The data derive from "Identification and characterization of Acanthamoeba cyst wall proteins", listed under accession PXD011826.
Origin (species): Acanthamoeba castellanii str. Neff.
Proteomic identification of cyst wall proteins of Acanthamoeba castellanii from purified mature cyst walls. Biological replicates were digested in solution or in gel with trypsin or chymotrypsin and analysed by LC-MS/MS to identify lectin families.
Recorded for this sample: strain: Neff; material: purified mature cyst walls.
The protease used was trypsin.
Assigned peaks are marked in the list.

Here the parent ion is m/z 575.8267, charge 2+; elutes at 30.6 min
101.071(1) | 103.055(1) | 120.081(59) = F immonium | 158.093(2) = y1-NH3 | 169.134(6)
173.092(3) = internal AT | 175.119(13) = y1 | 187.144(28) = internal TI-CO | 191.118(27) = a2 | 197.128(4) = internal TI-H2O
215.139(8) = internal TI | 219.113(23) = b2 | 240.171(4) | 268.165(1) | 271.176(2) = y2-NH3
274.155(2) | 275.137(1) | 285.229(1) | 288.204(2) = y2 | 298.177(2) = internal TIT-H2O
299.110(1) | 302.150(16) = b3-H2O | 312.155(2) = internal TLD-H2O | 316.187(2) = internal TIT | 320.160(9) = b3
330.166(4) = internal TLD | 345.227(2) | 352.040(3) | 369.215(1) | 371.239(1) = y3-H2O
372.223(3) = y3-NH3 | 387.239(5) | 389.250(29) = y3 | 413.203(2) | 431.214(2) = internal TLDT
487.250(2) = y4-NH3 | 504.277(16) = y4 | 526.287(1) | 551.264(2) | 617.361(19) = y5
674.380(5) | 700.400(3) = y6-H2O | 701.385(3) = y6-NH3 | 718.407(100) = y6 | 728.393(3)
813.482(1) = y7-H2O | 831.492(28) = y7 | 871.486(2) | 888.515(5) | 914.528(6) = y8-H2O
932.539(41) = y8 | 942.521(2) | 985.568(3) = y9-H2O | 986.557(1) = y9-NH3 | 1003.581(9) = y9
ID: FATITLDTLR
ID confidence: secure, 99%
Mods: none
Molecular formula: C52H87N13O16
Calculated mass: 1149.6394 Da
Precursor error: -0.5 ppm
Matched intensity: 90%
Protein match: NHL repeatcontaining protein (ACA1_366130, L8GLW2)
Precursor neutral mass: 1149.639 Da